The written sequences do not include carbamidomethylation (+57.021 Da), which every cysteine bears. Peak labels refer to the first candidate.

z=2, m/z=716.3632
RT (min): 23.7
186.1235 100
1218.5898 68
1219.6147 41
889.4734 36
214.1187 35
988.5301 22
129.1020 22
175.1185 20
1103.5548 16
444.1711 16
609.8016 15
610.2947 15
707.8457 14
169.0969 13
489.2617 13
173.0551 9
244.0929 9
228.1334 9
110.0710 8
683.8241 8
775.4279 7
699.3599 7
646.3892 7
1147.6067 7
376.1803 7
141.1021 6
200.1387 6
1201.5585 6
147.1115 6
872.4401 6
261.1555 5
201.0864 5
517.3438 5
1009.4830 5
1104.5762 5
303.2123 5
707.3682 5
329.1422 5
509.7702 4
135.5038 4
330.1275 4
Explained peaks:
y1	175.1185
a2	186.1235
b2	214.1187
internal NE	244.0929
y2	303.2123
b3	329.1422
internal VDD	330.1275
b4	444.1711
y4	517.3438
y10 2+	609.8016
y5	646.3892
prec-NH3 2+	707.8457
y6	775.4279
y7-NH3	872.4401
y7	889.4734
y8	988.5301
y9	1103.5548
y10-NH3	1201.5585
y10	1218.5898
Interpretation: NVDDVNEETIKR
Posterior probability: 90%
Formula: C58H98N18O24
Theoretical neutral mass: 1430.7001 Da
Explained intensity: 65%
Cleavages seen: 9 of 11
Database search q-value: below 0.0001
Precursor neutral mass: 1430.712 Da
Order taken from the database: N1-V2, T9-I10

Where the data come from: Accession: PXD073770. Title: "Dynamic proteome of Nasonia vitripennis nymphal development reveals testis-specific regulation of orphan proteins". The sample was prepared from Nasonia vitripennis. The proteins were cleaved with trypsin. The instrument in this experiment was Q Exactive HF.